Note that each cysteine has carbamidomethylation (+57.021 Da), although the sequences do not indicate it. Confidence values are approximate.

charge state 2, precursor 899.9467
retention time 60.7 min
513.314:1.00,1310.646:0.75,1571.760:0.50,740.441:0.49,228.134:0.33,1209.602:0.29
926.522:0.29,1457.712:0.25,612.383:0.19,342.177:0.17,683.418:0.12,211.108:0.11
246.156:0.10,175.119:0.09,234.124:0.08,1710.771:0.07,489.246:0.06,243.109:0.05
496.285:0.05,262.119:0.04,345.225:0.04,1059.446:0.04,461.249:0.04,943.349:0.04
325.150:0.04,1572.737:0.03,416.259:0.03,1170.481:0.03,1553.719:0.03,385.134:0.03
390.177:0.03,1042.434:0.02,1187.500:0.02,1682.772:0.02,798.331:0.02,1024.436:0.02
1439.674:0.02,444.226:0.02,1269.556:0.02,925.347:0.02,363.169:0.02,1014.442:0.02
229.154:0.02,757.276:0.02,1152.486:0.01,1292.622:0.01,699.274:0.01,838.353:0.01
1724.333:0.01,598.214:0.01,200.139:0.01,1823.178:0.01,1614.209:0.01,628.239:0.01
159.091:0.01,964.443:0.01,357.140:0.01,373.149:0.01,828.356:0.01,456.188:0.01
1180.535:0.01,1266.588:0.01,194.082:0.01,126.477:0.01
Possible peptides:
#1 VQNFTN(-nh3)GEWGAVPAVAR (favoured, 70%)
Precursor neutral mass: 1797.879 Da
Marked peaks:
| m/z | ion |
|---|---|
| 513.314 | y5 |
| 1310.646 | y13 |
| 1571.760 | y15 |
| 740.441 | y8 |
| 228.134 | b2 |
| 1209.602 | y12 |
| 926.522 | y9 |
| 1457.712 | y14 |
| 612.383 | y6 |
| 342.177 | b3 |
| 683.418 | y7 |
| 211.108 | b2-NH3 |
| 246.156 | y2 |
| 175.119 | y1 |
| 234.124 | NF-CO internal |
| 489.246 | b4 |
| 243.109 | QN internal |
| 496.285 | y5-NH3 |
| 262.119 | NF internal |
| 345.225 | y3 |
| 1059.446 | b9 |
| 461.249 | a4 |
| 325.150 | b3-NH3 |
| 416.259 | y4 |
| 1170.481 | b11-NH3 |
| 385.134 | TN(-nh3)GE internal |
| 390.177 | QNF internal |
| 1042.434 | b9-NH3 |
| 1187.500 | b11 |
| 1682.772 | y16-NH3 |
| 1269.556 | b12-NH3 |
| 363.169 | NFT internal |
| 200.139 | a2 |
| 159.091 | imm(W) |
| 373.149 | GEW internal |

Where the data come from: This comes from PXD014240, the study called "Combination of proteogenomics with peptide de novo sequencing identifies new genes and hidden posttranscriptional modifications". Taxonomy: Sordaria macrospora. Protein digestion was performed with trypsin.